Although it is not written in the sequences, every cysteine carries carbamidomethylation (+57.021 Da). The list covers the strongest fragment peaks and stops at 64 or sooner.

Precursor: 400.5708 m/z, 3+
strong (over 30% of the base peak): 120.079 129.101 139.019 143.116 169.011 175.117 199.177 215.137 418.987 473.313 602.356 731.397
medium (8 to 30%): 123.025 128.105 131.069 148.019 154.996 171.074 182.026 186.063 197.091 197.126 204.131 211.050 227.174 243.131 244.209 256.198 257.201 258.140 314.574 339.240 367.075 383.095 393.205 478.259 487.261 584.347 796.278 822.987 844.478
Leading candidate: LIELEEGLKR - very strong, 99%
Mods: none
Calculated monoisotopic mass: 1198.6921 Da
Matched intensity: 31%
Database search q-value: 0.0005
Precursor neutral mass: 1198.691 Da
Peaks accounted for: 175.12 is y1; 473.31 is y4; 602.36 is y5; 731.40 is y6; 844.48 is y7; 487.26 is y8++; 227.17 is b2; 584.35 is y5-H2O; 478.26 is y8-H2O++; 199.18 is a2

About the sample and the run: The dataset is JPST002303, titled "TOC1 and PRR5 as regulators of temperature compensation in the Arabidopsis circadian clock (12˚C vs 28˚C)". The sample material stems from Arabidopsis thaliana. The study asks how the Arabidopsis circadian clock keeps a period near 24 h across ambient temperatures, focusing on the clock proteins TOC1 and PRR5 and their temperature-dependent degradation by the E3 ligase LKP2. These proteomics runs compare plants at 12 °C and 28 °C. Protease used: trypsin. Acquisition details: instrument Orbitrap Exploris 480, fragmentation HCD.